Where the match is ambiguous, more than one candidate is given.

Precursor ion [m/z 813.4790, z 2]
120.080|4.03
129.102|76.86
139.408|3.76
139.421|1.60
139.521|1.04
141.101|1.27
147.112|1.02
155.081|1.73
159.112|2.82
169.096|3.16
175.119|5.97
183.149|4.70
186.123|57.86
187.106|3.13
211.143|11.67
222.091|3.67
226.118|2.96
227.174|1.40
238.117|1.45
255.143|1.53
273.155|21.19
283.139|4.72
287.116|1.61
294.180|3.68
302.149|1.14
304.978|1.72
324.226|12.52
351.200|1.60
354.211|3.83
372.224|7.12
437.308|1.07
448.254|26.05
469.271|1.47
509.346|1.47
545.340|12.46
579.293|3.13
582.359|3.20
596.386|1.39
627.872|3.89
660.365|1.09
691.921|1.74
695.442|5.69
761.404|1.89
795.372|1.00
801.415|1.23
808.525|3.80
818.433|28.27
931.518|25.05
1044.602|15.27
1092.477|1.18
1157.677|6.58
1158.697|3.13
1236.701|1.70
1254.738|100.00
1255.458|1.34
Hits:
1) VSGKPLLIGTDVSLAR 0.99
Molecular formula: C72H128N20O22
Calculated monoisotopic mass: 1624.9512 Da
Bond coverage: 11 of 15
From protein: DDB1- and CUL4-associated factor 1 (Dcaf1, Q80TR8)
Annotation: 159.112 a2, 169.096 b2-H2O, 175.119 y1, 183.149 internal PL-CO, 186.123 internal GK, 187.106 b2, 211.143 internal PL, 226.118 b3-H2O, 227.174 internal LL, 255.143 internal SGK-H2O, 273.155 internal SGK, 324.226 internal PLL, 354.211 b4-H2O, 372.224 b4, 437.308 internal PLLI, 469.271 b5, 545.340 y5, 582.359 b6, 627.872 y12^2, 660.365 y6, 691.921 y13^2, 695.442 b7, 761.404 y7, 801.415 y8-NH3, 808.525 b8, 818.433 y8, 931.518 y9, 1044.602 y10, 1157.677 y11, 1254.738 y12

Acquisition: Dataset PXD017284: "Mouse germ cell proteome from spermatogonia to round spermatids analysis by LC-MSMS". The sample was prepared from Mus musculus. Sample details: material: male germ cells; fraction: fraction 5. The protease here was trypsin. Measured on Q Exactive HF (HCD).